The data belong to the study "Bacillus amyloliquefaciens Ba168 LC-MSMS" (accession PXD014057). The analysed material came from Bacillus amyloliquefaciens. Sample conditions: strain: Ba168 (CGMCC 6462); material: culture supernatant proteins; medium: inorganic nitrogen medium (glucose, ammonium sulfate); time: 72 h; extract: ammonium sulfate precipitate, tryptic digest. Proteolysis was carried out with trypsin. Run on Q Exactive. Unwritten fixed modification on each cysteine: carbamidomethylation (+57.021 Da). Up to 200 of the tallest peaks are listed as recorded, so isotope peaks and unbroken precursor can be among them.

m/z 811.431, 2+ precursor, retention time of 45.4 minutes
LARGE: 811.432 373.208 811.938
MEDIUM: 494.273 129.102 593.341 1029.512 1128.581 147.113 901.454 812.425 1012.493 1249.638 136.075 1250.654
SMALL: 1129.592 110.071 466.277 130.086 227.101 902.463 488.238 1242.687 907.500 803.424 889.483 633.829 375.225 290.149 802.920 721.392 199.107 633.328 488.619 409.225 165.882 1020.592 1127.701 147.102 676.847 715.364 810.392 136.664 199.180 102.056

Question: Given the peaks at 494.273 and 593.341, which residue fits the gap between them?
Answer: A residue mass of 99.068, that of valine (V), matches the observed gap of 99.068.

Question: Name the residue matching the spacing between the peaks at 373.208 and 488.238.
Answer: The match is aspartate (D): gap 115.030, residue mass 115.027.

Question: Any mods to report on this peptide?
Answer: Modifications to report: none.

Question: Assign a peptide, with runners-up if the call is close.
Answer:
1. VGLSHVQSVLNDPEK (very high, 99%)

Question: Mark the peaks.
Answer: 811.432 parent^2+ | 373.208 y3 | 811.938 parent^2+ isotope | 494.273 b5 | 129.102 a2 | 593.341 b6 | 1029.512 y9 | 1128.581 y10 | 147.113 y1 | 901.454 y8 | 1012.493 y9-17 | 1249.638 b12 | 1129.592 y10 isotope | 110.071 immonium H | 466.277 a5 | 130.086 y1-17 | 227.101 internal PE | 902.463 y8 isotope | 488.238 y4 | 907.500 b9 | 803.424 parent-17^2+ isotope | 889.483 b9-18 | 633.829 y11^2+ isotope | 802.920 parent-17^2+ | 721.392 b7 | 199.107 internal PE-28 | 633.328 y11^2+ | 1020.592 b10 | 676.847 y12^2+ | 715.364 y6 | 102.056 immonium E

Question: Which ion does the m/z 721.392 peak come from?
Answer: The identity of the m/z 721.392 peak is b7: the first 7 residues (VGLSHVQ), charge 1+.